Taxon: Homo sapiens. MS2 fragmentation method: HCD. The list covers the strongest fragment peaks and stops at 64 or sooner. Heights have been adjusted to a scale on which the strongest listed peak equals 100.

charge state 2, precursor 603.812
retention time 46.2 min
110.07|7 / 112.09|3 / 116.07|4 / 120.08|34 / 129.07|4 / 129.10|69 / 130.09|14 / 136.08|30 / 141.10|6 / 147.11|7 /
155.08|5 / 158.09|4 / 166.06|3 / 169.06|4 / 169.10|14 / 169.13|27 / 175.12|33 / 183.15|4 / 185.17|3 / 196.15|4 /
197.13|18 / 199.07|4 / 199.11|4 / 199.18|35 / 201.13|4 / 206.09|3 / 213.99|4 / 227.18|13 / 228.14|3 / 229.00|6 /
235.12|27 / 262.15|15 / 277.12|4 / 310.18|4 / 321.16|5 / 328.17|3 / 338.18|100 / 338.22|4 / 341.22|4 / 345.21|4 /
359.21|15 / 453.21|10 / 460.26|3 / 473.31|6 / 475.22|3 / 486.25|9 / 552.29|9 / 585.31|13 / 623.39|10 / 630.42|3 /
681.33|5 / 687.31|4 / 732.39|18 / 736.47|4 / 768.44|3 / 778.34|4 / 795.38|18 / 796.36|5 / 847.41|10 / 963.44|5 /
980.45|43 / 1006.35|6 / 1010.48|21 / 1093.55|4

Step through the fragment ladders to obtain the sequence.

Precursor: m/z 603.812; charge: 2+; neutral mass: 1205.609 Da.

y series, read from the C-terminus, starting from water plus a proton (19.018):
y1 175.12: +156.10 = R
y2 338.18: +163.06 = Y
y3 453.21: +115.03 = D
y4 552.29: +99.08 = V
y5 681.33: +129.04 = E
y6 795.38: +114.05 = N
y8 980.45: +185.07 = tentatively A + N, or G + Q, order unknown
y9 1093.55: +113.10 = L/I
Going from the last y ion to the whole peptide (MH+): 113.07 = L/I

These steps get as far as LL[gap 185.07]NEVDYR, leaving the gaps open. L is written for L/I.

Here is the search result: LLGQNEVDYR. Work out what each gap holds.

The gap of 185.07 is GQ, calculated 185.080.
Its calculated mass is 1205.604 Da, and the precursor gives 1205.609.

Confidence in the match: confident, 99%
Peak assignments: 175.12 y1, 338.18 y2, 453.21 y3, 552.29 y4, 681.33 y5, 795.38 y6, 980.45 y8, 1093.55 y9, 227.18 b2, 158.09 y1-17, 321.16 y2-17, 778.34 y6-17, 963.44 y8-17, 199.18 a2, 112.09 R-17 immonium, 136.08 Y immonium
Probable second peptide in the scan: PVYDFVSHSR (2+, m/z 603.80): 197.13 b2, 262.15 y2, 486.25 y4, 732.39 y6, 847.41 y7, 1010.48 y8